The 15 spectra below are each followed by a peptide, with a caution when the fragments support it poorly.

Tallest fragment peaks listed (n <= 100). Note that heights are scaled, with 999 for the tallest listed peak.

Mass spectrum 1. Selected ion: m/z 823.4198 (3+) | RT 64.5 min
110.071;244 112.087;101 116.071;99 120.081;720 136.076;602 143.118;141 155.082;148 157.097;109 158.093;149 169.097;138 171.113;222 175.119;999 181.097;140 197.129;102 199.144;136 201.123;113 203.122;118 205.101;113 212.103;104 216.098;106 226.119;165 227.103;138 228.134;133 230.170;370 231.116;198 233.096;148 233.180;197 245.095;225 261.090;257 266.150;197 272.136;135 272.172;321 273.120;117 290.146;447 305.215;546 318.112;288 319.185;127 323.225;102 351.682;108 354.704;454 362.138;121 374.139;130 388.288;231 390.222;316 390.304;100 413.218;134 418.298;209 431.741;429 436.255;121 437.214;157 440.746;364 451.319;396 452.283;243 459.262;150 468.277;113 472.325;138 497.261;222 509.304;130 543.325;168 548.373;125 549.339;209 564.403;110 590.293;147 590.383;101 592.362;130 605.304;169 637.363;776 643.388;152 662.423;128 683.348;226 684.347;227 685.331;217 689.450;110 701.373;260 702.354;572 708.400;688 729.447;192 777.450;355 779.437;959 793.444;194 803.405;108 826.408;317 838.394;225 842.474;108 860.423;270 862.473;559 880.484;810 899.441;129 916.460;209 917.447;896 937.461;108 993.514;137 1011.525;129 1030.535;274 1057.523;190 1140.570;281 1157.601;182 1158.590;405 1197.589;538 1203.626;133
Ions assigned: 112.087 [R-17 immonium]; 120.081 [F immonium]; 143.118 [internal GI-28]; 158.093 [y1-17]; 169.097 [internal PA]; 171.113 [internal GI]; 175.119 [y1]; 205.101 [internal TM-28]; 216.098 [internal GGT]; 228.134 [internal GIG]; 233.096 [internal TM]; 261.090 [internal ME]; 266.150 [internal PPA]; 272.136 [y2-18]; 273.120 [y2-17]; 290.146 [y2]; 305.215 [whole tag]; 318.112 [internal MEG]; 351.682 [y6(2+)]; 362.138 [internal TME]; 413.218 [internal PPAF]; 437.214 [y3]; 452.283 [b1]; 509.304 [b2]; 605.304 [y5]; 637.363 [b3]; 685.331 [y6-17]; 702.354 [y6]; 708.400 [b4]; 779.437 [b5]; 803.405 [y7]; 860.423 [y8]; 862.473 [b6-18]; 880.484 [b6]; 899.441 [y9-18]; 916.460 [y19(2+)]; 917.447 [y9]; 993.514 [b7-18]; 1011.525 [b7]; 1030.535 [y10]; 1140.570 [b8]; 1158.590 [y12]; 1197.589 [b9]
Proposed peptide: [+304.2071]-FGQAATMEGIGAIGGTPPAFN[+0.9840]R (0.99)
Backbone bonds with an ion: 19 of 21
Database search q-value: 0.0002
Neutral mass: 2467.238 Da

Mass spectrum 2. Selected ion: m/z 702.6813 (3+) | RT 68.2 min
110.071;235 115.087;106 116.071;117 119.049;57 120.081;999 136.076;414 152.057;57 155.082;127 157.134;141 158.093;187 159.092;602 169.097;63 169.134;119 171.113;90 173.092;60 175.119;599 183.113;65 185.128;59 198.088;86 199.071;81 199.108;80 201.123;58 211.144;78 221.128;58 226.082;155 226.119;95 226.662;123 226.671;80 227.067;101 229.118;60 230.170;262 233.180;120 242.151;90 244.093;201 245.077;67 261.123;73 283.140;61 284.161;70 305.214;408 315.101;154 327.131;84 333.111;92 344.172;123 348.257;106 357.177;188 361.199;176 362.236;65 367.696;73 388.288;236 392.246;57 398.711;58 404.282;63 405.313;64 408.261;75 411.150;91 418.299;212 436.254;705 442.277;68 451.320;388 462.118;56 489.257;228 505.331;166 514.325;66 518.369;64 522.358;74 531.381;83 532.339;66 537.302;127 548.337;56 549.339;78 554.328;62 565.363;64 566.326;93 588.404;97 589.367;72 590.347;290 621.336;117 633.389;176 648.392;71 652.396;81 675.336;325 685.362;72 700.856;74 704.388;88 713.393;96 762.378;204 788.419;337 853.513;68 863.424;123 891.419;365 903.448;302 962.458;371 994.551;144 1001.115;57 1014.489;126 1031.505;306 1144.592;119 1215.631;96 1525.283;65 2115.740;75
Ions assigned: 158.093 [y1-17]; 159.092 [W immonium]; 175.119 [y1]; 305.214 [whole tag]; 327.131 [internal TD[-18.0106]Q]; 344.172 [y2-17]; 357.177 [internal IQD]; 361.199 [y2]; 408.261 [a1]; 436.254 [b1]; 489.257 [y3]; 537.302 [b2]; 675.336 [y4]; 762.378 [b4]; 788.419 [y5]; 863.424 [a5]; 891.419 [b5]; 903.448 [y6]; 962.458 [b6]; 1014.489 [y7-17]; 1031.505 [y7]; 1144.592 [y8]; 1215.631 [y9]
Proposed peptide: [+304.2071]-MTD[-18.0106]QEAIQDLWQWR (0.85); else other (0.15)
Backbone bonds with an ion: 12 of 13
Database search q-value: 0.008
Neutral mass: 2105.022 Da

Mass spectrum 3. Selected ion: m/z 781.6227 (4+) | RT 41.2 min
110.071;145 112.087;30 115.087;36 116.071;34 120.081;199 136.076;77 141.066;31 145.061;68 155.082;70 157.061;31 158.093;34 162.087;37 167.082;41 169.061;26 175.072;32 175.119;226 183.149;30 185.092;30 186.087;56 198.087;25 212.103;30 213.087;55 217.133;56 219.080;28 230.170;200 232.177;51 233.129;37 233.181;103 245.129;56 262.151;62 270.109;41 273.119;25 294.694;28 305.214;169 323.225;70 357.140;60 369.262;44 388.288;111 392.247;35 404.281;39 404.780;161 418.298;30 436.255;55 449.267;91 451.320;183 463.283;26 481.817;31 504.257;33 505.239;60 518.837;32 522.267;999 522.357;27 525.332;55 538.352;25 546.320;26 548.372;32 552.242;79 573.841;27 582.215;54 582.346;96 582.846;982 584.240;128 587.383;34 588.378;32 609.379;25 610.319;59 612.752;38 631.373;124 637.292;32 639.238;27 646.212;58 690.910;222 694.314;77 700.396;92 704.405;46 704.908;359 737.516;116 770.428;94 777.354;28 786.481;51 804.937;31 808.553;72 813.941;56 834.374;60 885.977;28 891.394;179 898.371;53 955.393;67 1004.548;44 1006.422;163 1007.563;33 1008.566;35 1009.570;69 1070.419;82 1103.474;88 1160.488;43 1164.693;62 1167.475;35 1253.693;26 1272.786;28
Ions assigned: 112.087 [R-17 immonium]; 120.081 [F immonium]; 136.076 [Y immonium]; 145.061 [internal GS]; 155.082 [internal PG]; 157.061 [internal SS-18]; 158.093 [y1-17]; 175.072 [internal SS]; 175.119 [y1]; 185.092 [internal DP-28]; 186.087 [internal GQ]; 213.087 [internal DP]; 217.133 [internal PF-28]; 219.080 [internal MS]; 245.129 [internal PF]; 262.151 [y2]; 270.109 [internal GPN[+0.9840]]; 273.119 [internal SGQ]; 305.214 [whole tag]; 357.140 [internal PGSD]; 369.262 [b1(2+)]; 404.780 [b2(2+)]; 481.817 [b4(2+)]; 504.257 [y4-18]; 505.239 [y4-17]; 522.267 [y4]; 525.332 [b5(2+)]; 552.242 [y11-64(2+)]; 573.841 [b6-18(2+)]; 582.846 [b6(2+)]; 584.240 [y11(2+)]; 612.752 [y12(2+)]; 631.373 [b7(2+)]; 637.292 [y5]; 694.314 [y6]; 704.908 [b8(2+)]; 737.516 [b1]; 770.428 [b9(2+)]; 777.354 [y7-64]; 804.937 [b10-18(2+)]; 808.553 [b2]; 813.941 [b10(2+)]; 834.374 [y8-64]; 885.977 [b12(2+)]; 891.394 [y9-64]; 898.371 [y8]; 955.393 [y9]; 1006.422 [y10-64]; 1070.419 [y10]; 1103.474 [y11-64]; 1160.488 [y12-64]; 1164.693 [b6]; 1167.475 [y11]
Proposed peptide: [+304.2071]-K[+304.2071]APGSDPFMSSGQGPN[+0.9840]GGM[+15.9949]GDPYSR selected as M+1 (0.90)
Backbone bonds with an ion: 20 of 24
Neutral mass: 3122.462 Da (M+1 peak)

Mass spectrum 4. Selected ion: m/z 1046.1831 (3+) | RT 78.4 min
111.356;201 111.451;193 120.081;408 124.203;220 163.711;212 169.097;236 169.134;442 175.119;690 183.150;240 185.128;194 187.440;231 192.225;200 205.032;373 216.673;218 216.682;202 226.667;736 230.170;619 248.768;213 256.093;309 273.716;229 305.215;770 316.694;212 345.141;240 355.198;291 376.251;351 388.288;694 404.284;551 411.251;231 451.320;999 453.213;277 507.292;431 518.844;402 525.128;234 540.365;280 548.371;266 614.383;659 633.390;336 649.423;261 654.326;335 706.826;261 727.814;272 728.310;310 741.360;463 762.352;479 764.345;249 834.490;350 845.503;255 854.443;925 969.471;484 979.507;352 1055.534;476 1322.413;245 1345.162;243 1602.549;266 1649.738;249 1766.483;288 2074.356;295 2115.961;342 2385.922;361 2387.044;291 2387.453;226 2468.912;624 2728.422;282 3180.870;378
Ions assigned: 305.215 [whole tag]; 345.141 [internal DSAA]; 376.251 [b1]; 451.320 [y1]; 507.292 [b2]; 614.383 [y2]; 654.326 [b3]; 741.360 [b4]; 854.443 [b5]; 969.471 [b6]; 1055.534 [y5]
Proposed peptide: [+304.2071]-AMM[+15.9949]SIN[+0.9840]GDEDSAAALGLLYDYYK[+304.2071] (0.90)
Backbone bonds with an ion: 9 of 22
Neutral mass: 3135.527 Da

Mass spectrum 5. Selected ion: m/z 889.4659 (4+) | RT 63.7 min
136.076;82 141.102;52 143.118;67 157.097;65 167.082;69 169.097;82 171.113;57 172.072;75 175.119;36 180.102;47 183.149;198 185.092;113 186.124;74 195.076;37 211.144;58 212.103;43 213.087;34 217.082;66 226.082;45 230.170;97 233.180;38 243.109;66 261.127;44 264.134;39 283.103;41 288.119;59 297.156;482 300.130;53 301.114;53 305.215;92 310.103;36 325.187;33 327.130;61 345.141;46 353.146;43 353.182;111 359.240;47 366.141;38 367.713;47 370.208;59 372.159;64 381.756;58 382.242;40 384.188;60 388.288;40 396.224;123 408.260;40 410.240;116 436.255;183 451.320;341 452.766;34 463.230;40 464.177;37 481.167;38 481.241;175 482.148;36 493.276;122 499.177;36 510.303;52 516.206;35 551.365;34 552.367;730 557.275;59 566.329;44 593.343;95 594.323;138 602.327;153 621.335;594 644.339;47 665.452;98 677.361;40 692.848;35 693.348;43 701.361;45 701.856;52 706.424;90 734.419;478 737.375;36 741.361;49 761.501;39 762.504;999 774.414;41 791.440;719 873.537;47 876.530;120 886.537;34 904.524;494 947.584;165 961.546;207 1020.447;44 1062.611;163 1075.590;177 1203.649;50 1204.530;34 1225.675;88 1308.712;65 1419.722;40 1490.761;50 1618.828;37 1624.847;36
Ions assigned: 136.076 [Y immonium]; 141.102 [internal PA-28]; 143.118 [internal LG-28]; 157.097 [internal PS-28]; 167.082 [internal PS-18]; 169.097 [internal PA]; 171.113 [internal LG]; 172.072 [internal GN]; 183.149 [internal PI-28]; 185.092 [internal PS]; 211.144 [internal PI]; 217.082 [internal TD]; 243.109 [internal NQ]; 261.127 [internal IM[+15.9949]]; 288.119 [internal TDA]; 297.156 [internal PAQ]; 300.130 [internal GNQ]; 301.114 [internal N[+0.9840]GQ]; 305.215 [whole tag]; 327.130 [internal QTD-18]; 345.141 [internal QTD]; 353.182 [internal PSPA]; 381.756 [y4(2+)]; 384.188 [internal SPAQ]; 396.224 [internal GQPI]; 408.260 [a1]; 410.240 [internal PAQI]; 436.255 [b1]; 451.320 [y1]; 464.177 [internal YN[+0.9840]GQ]; 481.241 [internal PSPAQ]; 493.276 [b2]; 552.367 [y2]; 557.275 [internal PAQIM[+15.9949]]; 593.343 [a3]; 594.323 [internal PSPAQI]; 621.335 [b3]; 665.452 [y3]; 706.424 [a4]; 734.419 [b4]; 762.504 [y4]; 774.414 [b5-17]; 791.440 [b5]; 873.537 [y5-17]; 876.530 [a6]; 904.524 [b6]; 947.584 [y6]; 961.546 [b7]; 1062.611 [y7]; 1075.590 [b8]; 1203.649 [b9]; 1225.675 [y8]; 1308.712 [y9-64]; 1419.722 [b11]; 1490.761 [b12]
Proposed peptide: [+304.2071]-MGQLGLGNQTDAVPSPAQIM[+15.9949]YN[+0.9840]GQPITK[+304.2071] (0.98)
Backbone bonds with an ion: 18 of 27
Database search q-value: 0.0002
Neutral mass: 3553.834 Da

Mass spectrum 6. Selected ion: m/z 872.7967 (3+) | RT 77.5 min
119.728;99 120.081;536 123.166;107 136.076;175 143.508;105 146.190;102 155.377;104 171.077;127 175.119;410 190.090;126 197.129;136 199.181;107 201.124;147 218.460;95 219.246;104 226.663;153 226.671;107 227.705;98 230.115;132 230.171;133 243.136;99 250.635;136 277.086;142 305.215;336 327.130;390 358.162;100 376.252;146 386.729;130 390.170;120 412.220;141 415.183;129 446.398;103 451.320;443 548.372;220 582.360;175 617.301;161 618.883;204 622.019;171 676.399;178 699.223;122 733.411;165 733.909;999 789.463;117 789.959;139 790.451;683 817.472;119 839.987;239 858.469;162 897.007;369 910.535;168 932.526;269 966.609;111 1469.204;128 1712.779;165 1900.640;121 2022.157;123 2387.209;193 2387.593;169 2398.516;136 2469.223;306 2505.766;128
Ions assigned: 305.215 [whole tag]; 376.252 [b1]; 390.170 [internal IM[+15.9949]E]; 618.883 [b6(2+)]; 676.399 [b7(2+)]; 733.909 [b8(2+)]; 790.451 [b9(2+)]; 839.987 [b10(2+)]; 897.007 [b11(2+)]; 932.526 [b12(2+)]
Proposed peptide: [+304.2071]-ALK[+304.2071]NNSN[+0.9840]DIVNAIM[+15.9949]ELTM (0.65); else [+304.2071]-ALK[+304.2071]N[+0.9840]NSNDIVNAIM[+15.9949]ELTM (0.05); else [+304.2071]-ALK[+304.2071]NN[+0.9840]SNDIVNAIM[+15.9949]ELTM (0.05); else [+304.2071]-ALK[+304.2071]NNSN[+0.9840]DIVNAIMELTM[+15.9949] (0.05); else other (0.20)
Neutral mass: 2615.368 Da

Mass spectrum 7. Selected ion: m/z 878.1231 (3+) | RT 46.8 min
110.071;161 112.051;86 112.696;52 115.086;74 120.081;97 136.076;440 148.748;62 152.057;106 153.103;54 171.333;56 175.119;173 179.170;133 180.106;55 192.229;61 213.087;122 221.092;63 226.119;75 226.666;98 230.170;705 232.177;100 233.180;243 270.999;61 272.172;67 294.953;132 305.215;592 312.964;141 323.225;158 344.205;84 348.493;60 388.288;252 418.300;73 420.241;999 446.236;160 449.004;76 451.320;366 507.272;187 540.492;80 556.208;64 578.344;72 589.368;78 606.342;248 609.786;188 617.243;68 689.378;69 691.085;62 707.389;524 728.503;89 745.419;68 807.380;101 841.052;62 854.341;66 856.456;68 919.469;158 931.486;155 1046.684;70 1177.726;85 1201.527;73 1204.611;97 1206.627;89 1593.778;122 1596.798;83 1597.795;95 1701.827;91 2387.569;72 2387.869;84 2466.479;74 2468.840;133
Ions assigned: 136.076 [Y immonium]; 305.215 [whole tag]; 420.241 [b1]; 451.320 [y1]; 507.272 [b2]; 578.344 [a3]; 589.368 [y4(2+)]; 606.342 [b3]; 689.378 [b4-18]; 707.389 [b4]; 856.456 [internal EMYK[+304.2071]]; 919.469 [b6]; 1046.684 [y3]; 1177.726 [y4]
Proposed peptide: [+304.2071]-N[+0.9840]SVTPDM[+15.9949]MEEMYK[+304.2071]K[+304.2071] (0.50); else [+304.2071]-N[+0.9840]SVTPDMM[+15.9949]EEMYK[+304.2071]K[+304.2071] (0.45)
Neutral mass: 2631.347 Da

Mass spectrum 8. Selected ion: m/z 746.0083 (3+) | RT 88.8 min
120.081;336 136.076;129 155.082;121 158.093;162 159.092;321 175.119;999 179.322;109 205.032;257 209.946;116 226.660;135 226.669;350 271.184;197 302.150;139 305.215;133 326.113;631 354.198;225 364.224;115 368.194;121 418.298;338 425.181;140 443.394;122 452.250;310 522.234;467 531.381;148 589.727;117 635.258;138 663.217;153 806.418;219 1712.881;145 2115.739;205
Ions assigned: 120.081 [F immonium]; 158.093 [y1-17]; 159.092 [W immonium]; 175.119 [y1]; 305.215 [whole tag]; 326.113 [y2]; 425.181 [y3]; 452.250 [b1]; 522.234 [y4]; 806.418 [b4]
Proposed peptide: [+304.2071]-M[+15.9949]PWAMIWDFSEPVC[+47.9847]R (0.40); else other (0.60)
Neutral mass: 2235.003 Da

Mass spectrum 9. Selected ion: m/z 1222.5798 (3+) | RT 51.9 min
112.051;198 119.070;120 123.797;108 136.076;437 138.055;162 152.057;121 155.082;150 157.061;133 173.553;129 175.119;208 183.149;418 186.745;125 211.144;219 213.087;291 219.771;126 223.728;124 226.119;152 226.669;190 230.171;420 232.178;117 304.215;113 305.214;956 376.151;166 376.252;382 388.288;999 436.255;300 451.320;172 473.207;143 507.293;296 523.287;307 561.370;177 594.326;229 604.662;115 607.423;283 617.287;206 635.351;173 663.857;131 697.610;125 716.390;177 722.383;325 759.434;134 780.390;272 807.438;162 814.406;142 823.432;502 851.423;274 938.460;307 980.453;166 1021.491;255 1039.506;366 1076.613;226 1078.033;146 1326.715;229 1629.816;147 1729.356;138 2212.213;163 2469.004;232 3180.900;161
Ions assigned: 136.076 [Y immonium]; 304.215 [y2(2+)]; 305.214 [whole tag]; 376.151 [internal IM[+15.9949]N[+0.9840]]; 436.255 [b1]; 451.320 [y1]; 473.207 [internal PIM[+15.9949]N[+0.9840]]; 523.287 [b2]; 594.326 [b3]; 607.423 [y2]; 663.857 [y8(2+)]; 722.383 [b4]; 814.406 [y11(2+)]; 823.432 [a5]; 851.423 [b5]; 938.460 [b6]; 1021.491 [b7-18]; 1039.506 [b7]; 1076.613 [y6]; 1326.715 [y8]
Proposed peptide: [+304.2071]-MSAQESTPIM[+15.9949]N[+0.9840]GVTGPDGEDYSPWADRK[+304.2071] selected as M+1 (0.85); else [+304.2071]-MSAQESTPIM[+15.9949]NGVTGPDGEDYSPWADRK[+304.2071] selected as M+2 (0.05)
Backbone bonds with an ion: 12 of 27
Neutral mass: 3664.718 Da (M+1 peak)

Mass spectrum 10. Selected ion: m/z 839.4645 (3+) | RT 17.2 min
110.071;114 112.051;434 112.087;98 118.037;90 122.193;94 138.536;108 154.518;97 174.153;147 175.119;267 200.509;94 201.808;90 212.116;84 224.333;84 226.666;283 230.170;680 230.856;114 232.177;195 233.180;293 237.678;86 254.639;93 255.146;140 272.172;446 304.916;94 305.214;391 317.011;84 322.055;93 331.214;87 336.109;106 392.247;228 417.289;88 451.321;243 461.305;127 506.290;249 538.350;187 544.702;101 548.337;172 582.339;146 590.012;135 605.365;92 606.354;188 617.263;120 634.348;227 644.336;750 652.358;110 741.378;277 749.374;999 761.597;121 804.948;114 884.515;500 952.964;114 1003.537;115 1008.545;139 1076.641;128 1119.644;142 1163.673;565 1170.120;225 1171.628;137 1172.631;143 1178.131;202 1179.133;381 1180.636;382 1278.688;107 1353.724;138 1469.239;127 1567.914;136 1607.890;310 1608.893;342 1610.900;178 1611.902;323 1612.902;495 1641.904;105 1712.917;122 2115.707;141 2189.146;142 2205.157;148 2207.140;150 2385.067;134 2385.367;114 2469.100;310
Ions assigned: 112.087 [R-17 immonium]; 175.119 [y1]; 255.146 [y2-17]; 272.172 [y2]; 305.214 [whole tag]; 392.247 [b1]; 506.290 [b2]; 582.339 [y8(2+)]; 606.354 [a3]; 634.348 [b3]; 644.336 [y6]; 749.374 [b4]; 884.515 [y11(2+)]; 1076.641 [y7]; 1163.673 [y8]; 1278.688 [y9]; 1353.724 [b7]
Proposed peptide: [+304.2071]-SNQN[+0.9840]GK[+304.2071]DSK[+304.2071]PSSTPR (0.99)
Backbone bonds with an ion: 10 of 14
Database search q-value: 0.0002
Neutral mass: 2515.372 Da

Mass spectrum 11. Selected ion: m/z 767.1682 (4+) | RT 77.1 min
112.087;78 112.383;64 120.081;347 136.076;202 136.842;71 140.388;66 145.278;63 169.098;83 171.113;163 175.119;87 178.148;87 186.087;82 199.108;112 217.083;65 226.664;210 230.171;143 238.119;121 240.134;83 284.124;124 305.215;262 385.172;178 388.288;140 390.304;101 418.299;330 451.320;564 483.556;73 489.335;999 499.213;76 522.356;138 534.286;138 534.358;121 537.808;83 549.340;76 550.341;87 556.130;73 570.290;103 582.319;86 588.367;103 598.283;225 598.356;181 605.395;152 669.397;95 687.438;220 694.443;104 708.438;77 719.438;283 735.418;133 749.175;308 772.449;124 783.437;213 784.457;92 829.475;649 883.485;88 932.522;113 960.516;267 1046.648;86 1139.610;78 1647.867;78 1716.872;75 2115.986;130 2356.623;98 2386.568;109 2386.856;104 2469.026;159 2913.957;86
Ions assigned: 240.134 [internal APA]; 284.124 [internal PAN[+0.9840]]; 305.215 [whole tag]; 385.172 [internal PTGE]; 390.304 [a1]; 418.299 [b1]; 451.320 [y1]; 489.335 [b2]; 499.213 [internal PTGEN]; 534.358 [y2-64]; 598.283 [internal PTGENV]; 598.356 [y2]; 605.395 [y3-64]; 669.397 [y3]; 719.438 [y4-64]; 772.449 [b5]; 783.437 [y4]; 829.475 [b6]; 932.522 [a7]; 960.516 [b7]
Proposed peptide: [+304.2071]-LAPAN[+0.9840]GMPTGENVISVAELINAM[+15.9949]K[+304.2071] (0.85); else other (0.15)
Backbone bonds with an ion: 9 of 23
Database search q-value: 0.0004
Neutral mass: 3064.644 Da

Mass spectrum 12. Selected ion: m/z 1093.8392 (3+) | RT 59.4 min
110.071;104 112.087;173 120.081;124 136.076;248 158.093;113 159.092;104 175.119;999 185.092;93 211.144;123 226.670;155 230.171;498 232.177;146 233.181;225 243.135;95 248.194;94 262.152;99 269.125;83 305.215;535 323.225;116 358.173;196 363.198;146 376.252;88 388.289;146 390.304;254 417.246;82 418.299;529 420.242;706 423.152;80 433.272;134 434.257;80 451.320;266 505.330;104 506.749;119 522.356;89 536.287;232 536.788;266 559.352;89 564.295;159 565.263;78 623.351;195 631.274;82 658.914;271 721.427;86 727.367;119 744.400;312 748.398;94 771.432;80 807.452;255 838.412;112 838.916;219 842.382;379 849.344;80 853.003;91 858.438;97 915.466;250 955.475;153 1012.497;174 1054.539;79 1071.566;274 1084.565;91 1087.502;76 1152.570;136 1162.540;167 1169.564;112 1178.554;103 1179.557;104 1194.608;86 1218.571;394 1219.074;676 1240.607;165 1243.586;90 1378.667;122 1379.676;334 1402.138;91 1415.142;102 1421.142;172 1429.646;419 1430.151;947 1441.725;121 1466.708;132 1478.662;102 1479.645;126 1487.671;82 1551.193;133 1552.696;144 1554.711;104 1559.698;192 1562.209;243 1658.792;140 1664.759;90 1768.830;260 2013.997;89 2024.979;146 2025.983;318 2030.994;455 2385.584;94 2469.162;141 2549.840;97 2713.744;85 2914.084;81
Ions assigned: 112.087 [R-17 immonium]; 136.076 [Y immonium]; 158.093 [y1-17]; 175.119 [y1]; 262.152 [y2]; 269.125 [internal GNP]; 305.215 [whole tag]; 363.198 [y3]; 420.242 [b1]; 423.152 [internal GSYD]; 536.287 [y10(2+)]; 536.788 [y10(2+) M+1]; 564.295 [b3]; 744.400 [y7]; 838.412 [y16(2+)]; 838.916 [y16(2+) M+1]; 842.382 [b5]; 858.438 [y8]; 915.466 [y9]; 955.475 [b6]; 1012.497 [b7]; 1054.539 [y10-17]; 1071.566 [y10]; 1087.502 [prec-17(3+)]; 1169.564 [y11-17]; 1218.571 [y24(2+)]; 1219.074 [y24(2+) M+1]; 1240.607 [y12-17]; 1421.142 [y28-17(2+)]; 1429.646 [y28(2+)]; 1430.151 [y28(2+) M+1]; 1658.792 [y16-17]
Proposed peptide: [+304.2071]-N[+0.9840]GSYDIGMACGVESMSLADRGNPGNITSR selected as M+2 (0.90)
Backbone bonds with an ion: 13 of 28
Neutral mass: 3278.496 Da (M+2 peak)

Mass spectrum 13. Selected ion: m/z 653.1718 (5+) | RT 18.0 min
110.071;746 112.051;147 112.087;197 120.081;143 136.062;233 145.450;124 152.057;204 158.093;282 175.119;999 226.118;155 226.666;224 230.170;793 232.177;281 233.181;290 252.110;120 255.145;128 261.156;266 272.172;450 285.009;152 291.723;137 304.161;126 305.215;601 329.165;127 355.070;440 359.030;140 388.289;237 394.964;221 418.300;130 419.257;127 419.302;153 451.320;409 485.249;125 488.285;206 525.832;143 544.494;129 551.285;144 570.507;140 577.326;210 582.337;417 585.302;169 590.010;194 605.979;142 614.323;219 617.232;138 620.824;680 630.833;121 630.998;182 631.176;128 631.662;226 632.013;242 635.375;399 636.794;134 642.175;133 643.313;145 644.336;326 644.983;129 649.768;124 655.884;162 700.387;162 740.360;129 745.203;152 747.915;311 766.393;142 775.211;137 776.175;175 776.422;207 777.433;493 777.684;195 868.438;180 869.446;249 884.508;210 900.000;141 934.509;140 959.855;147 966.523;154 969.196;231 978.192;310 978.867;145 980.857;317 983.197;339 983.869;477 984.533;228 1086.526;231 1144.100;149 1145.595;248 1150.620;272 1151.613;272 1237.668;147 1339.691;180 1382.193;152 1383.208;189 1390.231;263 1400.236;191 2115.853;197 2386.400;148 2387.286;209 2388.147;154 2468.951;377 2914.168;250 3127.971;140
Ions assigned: 112.087 [R-17 immonium]; 158.093 [y1-17]; 175.119 [y1]; 255.145 [y2-17]; 272.172 [y2]; 305.215 [whole tag]; 419.257 [b1]; 525.832 [b4(2+)]; 582.337 [y8(2+)]; 590.010 [y11(3+)]; 644.336 [y6]; 649.768 [prec-17(5+)]; 700.387 [b11(3+)]; 747.915 [b8(2+)]; 776.422 [b9(2+)]; 884.508 [y11(2+)]
Proposed peptide: [+304.2071]-NAQK[+304.2071]SNQN[+0.9840]GK[+304.2071]DSK[+304.2071]PSSTPR (0.70); else [+304.2071]-NAQK[+304.2071]SN[+0.9840]QNGK[+304.2071]DSK[+304.2071]PSSTPR (0.15); else other (0.15)
Neutral mass: 3260.823 Da

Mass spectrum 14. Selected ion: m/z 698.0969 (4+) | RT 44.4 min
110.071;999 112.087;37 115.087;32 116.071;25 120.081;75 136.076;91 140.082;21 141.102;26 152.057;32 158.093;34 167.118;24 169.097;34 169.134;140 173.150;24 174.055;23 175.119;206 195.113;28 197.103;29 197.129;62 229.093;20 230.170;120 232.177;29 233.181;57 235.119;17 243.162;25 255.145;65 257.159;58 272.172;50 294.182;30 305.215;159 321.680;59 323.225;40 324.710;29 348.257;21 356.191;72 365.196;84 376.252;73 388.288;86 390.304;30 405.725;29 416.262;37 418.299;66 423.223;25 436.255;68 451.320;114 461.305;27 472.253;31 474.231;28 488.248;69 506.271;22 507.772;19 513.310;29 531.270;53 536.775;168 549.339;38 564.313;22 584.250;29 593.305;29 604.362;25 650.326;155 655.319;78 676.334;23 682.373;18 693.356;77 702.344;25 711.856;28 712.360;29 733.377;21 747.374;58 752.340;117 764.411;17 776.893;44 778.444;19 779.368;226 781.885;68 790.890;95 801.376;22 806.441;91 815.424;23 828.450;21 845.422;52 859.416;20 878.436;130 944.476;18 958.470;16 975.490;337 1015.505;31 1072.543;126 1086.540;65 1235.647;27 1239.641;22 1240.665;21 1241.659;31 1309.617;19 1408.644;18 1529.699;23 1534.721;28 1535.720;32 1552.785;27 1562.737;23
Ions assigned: 110.071 [H immonium]; 112.087 [R-17 immonium]; 136.076 [Y immonium]; 141.102 [internal AP-28]; 158.093 [y1-17]; 167.118 [internal PP-28]; 169.097 [internal AP]; 169.134 [internal PV-28]; 175.119 [y1]; 195.113 [internal PP]; 197.129 [internal PV]; 235.119 [internal HP]; 255.145 [y2-17]; 272.172 [y2]; 294.182 [internal PPV]; 305.215 [whole tag]; 390.304 [a1]; 418.299 [b1]; 423.223 [internal PPVE]; 488.248 [y9(2+)]; 506.271 [y4]; 536.775 [y10(2+)]; 549.339 [b2]; 593.305 [y5]; 650.326 [y6]; 655.319 [b8(2+)]; 711.856 [b9(2+)]; 712.360 [b9(2+) M+1]; 747.374 [b10(2+)]; 779.368 [y7]; 781.885 [b11-18(2+)]; 790.890 [b11(2+)]; 859.416 [b12(2+)]; 878.436 [y8]; 958.470 [y9-17]; 975.490 [y9]; 1072.543 [y10]; 1309.617 [b8]
Proposed peptide: [+304.2071]-LMENMRN[+0.9840]DIASHPPVEGSYAPR (0.60); else [+304.2071]-LMEN[+0.9840]MRNDIASHPPVEGSYAPR (0.35)
Neutral mass: 2788.358 Da

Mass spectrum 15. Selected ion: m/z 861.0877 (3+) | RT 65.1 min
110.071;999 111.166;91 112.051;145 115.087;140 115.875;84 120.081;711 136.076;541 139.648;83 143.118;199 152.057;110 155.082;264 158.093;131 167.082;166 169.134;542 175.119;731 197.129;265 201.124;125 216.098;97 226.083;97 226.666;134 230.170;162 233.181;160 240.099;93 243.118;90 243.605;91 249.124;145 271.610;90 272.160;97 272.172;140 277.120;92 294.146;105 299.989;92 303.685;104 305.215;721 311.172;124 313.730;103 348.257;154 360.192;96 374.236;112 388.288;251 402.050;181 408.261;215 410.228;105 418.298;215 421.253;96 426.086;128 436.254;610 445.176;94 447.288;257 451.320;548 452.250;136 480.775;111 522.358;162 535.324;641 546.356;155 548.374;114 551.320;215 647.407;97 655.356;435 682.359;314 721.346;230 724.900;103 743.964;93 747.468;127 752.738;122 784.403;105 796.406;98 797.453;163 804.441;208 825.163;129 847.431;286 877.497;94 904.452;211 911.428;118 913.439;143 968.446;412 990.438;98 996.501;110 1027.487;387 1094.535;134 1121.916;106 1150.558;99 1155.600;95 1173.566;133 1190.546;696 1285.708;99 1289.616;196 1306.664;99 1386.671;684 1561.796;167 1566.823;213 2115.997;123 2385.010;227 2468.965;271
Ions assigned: 120.081 [F immonium]; 136.076 [Y immonium]; 158.093 [y1-17]; 175.119 [y1]; 305.215 [whole tag]; 311.172 [internal NPV]; 360.192 [internal PVY]; 408.261 [a1]; 421.253 [y3]; 436.254 [b1]; 535.324 [b2]; 655.356 [y5]; 682.359 [b3]; 784.403 [y6]; 796.406 [b4]; 847.431 [b5-64]; 904.452 [b6-64]; 911.428 [b5]; 913.439 [y7]; 968.446 [b6]; 1027.487 [y8]; 1190.546 [y9]; 1289.616 [y10]; 1386.671 [y11]
Proposed peptide: [+304.2071]-MVM[+15.9949]NN[+0.9840]GLNPVYNEESFVFR (0.90)
Backbone bonds with an ion: 15 of 18
Neutral mass: 2580.241 Da

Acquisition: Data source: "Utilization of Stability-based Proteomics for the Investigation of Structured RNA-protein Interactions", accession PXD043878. Sample organism: Homo sapiens. Recorded for this sample: strain: LNCaP; material: nuclear lysate. Proteins were cut into peptides with trypsin. Acquisition details: instrument Orbitrap Exploris 480, fragmentation HCD.